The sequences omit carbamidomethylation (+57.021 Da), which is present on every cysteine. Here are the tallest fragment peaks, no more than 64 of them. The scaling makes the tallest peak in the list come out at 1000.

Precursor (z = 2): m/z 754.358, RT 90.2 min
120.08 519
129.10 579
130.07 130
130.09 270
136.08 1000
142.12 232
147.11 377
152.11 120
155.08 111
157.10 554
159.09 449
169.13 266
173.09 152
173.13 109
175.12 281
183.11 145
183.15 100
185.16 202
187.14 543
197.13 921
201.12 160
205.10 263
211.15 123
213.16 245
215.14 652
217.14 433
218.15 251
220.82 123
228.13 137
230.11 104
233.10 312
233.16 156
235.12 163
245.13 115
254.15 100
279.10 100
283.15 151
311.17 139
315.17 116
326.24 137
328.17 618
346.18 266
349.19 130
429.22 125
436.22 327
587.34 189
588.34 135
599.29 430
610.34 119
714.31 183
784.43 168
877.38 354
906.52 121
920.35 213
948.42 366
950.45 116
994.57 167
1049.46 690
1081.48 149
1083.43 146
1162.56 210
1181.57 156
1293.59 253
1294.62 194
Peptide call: ITMLTAYDYSMAK - good
Theoretical neutral mass: 1506.7098 Da | Backbone bonds with an ion: 11 of 12 | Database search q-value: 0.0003 | Precursor neutral mass: 1506.701 Da | Order not fixed by the main ion series: I1-T2
Fragment annotation:
m/z 147.11: y1
m/z 218.15: y2
m/z 349.19: y3
m/z 436.22: y4
m/z 599.29: y5
m/z 714.31: y6
m/z 877.38: y7
m/z 948.42: y8
m/z 1049.46: y9
m/z 1162.56: y10
m/z 1293.59: y11
m/z 215.14: b2
m/z 346.18: b3
m/z 129.10: y1-H2O
m/z 130.09: y1-NH3
m/z 201.12: y2-NH3
m/z 197.13: b2-H2O
m/z 328.17: b3-H2O
m/z 187.14: a2
m/z 155.08: int. TA-H2O
m/z 173.09: int. TA
m/z 205.10: int. TM-CO
m/z 217.14: int. ML-CO
m/z 233.10: int. TM
m/z 245.13: int. ML
m/z 279.10: int. YD
m/z 136.08: imm. Y

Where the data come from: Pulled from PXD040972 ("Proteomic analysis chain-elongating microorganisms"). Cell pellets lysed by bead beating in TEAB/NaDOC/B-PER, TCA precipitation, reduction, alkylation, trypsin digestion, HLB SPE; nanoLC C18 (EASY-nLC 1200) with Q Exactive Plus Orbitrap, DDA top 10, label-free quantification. Conditions of this sample: organism: Clostridium kluyveri-dominated enrichment culture; material: cell pellet; medium: mineral medium. The protease used was trypsin. Dissociation method: HCD.